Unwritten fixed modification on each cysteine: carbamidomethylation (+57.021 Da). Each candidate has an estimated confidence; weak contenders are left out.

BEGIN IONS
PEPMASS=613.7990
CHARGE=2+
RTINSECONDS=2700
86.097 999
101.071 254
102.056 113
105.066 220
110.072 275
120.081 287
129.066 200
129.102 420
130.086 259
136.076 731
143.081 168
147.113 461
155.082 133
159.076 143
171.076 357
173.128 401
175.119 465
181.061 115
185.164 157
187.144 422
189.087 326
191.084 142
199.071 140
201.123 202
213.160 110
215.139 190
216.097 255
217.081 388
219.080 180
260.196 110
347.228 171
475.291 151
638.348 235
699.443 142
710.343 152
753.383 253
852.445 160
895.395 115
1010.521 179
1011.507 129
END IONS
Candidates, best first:
#1 TDGTVDYQSLK | very strong, 99%
Modifications: none; Error: +0.7 ppm; Explained intensity: 60%; Bond coverage: 8 of 10; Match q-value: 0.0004; Stretches of unproven order: T1-D2, G3-T4
Matched peaks: 86.097: imm(L/I); 101.071: imm(Q); 129.102: y_1-H2O+; 130.086: y_1-NH3+; 136.076: imm(Y); 147.113: y_1+; 159.076: GT internal; 173.128: TV-CO internal; 189.087: a_2+; 199.071: b_2-H2O+; 201.123: TV internal; 216.097: QS internal; 217.081: b_2+; 260.196: y_2+; 347.228: y_3+; 475.291: y_4+; 638.348: y_5+; 753.383: y_6+; 852.445: y_7+; 1010.521: y_9+

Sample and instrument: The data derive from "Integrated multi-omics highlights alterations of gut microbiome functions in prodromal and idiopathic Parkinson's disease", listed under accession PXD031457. Experimental condition: organism: human gut metagenome; material: feces. Protease: trypsin. Measured on Q Exactive HF.